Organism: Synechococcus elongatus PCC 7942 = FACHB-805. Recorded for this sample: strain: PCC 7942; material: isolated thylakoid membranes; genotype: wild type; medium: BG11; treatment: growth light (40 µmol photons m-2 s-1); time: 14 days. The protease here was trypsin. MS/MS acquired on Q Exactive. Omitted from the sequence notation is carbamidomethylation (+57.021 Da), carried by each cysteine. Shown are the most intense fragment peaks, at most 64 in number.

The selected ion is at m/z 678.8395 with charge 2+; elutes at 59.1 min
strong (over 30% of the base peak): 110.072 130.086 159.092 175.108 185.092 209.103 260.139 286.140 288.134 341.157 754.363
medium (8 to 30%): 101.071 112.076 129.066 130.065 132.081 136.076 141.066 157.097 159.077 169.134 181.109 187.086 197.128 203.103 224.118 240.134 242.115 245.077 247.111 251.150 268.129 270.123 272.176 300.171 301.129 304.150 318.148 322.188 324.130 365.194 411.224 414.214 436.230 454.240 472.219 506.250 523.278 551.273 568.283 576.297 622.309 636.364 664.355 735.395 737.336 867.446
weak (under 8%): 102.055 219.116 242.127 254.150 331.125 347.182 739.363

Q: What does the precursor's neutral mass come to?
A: Neutral mass: 1355.664 Da; formula: (m/z − 1.00728) × 2.

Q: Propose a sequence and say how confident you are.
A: TTTWIWNLHAN
Match probability: 99%
Other candidates: none close

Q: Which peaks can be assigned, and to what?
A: 110.072 [immonium H]; 159.092 [immonium W]; 175.108 [a2]; 181.109 [internal-HA-CO]; 185.092 [b2-H2O]; 203.103 [b2]; 209.103 [internal-HA]; 251.150 [internal-LH]; 260.139 [internal-TW-CO]; 270.123 [internal-TW-H2O]; 272.176 [internal-WI-CO]; 286.140 [b3-H2O]; 288.134 [internal-TW]; 300.171 [internal-WI]; 301.129 [internal-WN]; 304.150 [b3]; 322.188 [internal-LHA]; 324.130 [y3-NH3]; 341.157 [y3]; 365.194 [internal-NLH]; 414.214 [internal-IWN]; 436.230 [y4-H2O]; 454.240 [y4]; 472.219 [b4-H2O]; 551.273 [internal-WNLH]; 568.283 [y5]; 737.336 [y6-NH3]; 754.363 [y6]; 867.446 [y7]

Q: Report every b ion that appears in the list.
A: b2 and b3.